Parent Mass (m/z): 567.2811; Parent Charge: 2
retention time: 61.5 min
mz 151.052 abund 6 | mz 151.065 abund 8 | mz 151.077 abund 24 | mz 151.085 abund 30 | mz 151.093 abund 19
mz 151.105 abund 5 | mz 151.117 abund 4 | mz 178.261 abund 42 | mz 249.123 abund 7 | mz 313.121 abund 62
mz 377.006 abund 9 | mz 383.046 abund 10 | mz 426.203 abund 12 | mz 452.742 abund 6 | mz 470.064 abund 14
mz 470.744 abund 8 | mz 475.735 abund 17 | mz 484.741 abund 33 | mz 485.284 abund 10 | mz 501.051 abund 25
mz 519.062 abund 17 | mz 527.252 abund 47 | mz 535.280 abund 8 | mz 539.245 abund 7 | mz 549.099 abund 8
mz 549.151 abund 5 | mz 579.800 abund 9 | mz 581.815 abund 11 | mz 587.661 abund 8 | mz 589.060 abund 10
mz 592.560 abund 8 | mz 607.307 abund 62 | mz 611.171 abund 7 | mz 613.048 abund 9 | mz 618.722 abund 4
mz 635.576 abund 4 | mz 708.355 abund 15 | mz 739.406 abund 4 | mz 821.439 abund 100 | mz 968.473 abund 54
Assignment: KYSDITIM[+15.9949]F
P(correct): 0.99
Not ruled out: -
Molecular formula: C52H80N10O16S
Calculated mass: 1132.5474 Da
Mass error: +0.2 ppm
Intensity explained: 56%
Backbone bonds with an ion: 4 of 8
Source protein: Guanidinoacetate N-methyltransferase (GAMT, Q14353)
Location: 181-189
Order taken from the database: K1-I5
Matched peaks: 313.121 = y(2), 426.203 = y(3), 527.252 = y(4), 607.307 = b(5), 708.355 = b(6), 821.439 = b(7), 968.473 = b(8), 484.741 = b(8) 2+, 249.123 = y(2)-CH4SO, 475.735 = b(8)-H2O 2+, 535.280 = p-CH4SO 2+

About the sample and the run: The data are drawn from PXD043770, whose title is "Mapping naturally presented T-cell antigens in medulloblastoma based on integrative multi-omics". Sample from Homo sapiens. Experimental condition: material: brain tumor tissue; clinical group: medulloblastoma; extract: HLA class I immunoprecipitation (W6/32). Proteolytic digestion was not part of the sample preparation. The spectra come from Orbitrap Fusion Lumos, and fragmentation was by CID.